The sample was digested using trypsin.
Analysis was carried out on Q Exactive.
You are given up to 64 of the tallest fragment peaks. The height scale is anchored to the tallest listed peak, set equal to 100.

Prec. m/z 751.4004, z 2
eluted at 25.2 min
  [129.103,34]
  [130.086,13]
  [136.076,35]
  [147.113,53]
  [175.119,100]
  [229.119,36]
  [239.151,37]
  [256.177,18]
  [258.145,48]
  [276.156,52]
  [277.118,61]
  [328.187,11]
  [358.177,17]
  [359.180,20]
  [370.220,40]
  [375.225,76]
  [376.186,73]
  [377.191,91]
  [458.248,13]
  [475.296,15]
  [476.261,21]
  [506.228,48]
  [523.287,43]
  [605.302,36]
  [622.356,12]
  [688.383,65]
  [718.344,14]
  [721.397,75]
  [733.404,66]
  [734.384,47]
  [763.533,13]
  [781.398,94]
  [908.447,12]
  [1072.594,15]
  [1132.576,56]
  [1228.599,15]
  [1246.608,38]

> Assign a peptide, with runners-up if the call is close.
{"VRNPQADVAYNVR": 0.99}

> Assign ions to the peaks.
ion	m/z
y1	175.119
b7	781.398
y6	721.397
y10	1132.576
b3	370.220
y11	1246.608
b2-NH3	239.151
y5-NH3	605.302
Y immonium	136.076
b9 2+	476.261
b2	256.177
b11	1228.599

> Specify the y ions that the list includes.
y1, y6, y10 and y11.

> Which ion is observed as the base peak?
The ion y1 gives the peak at m/z 175.119; it corresponds to the last residue (R), charge 1+.

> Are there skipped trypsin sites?
The count is 1, after R2.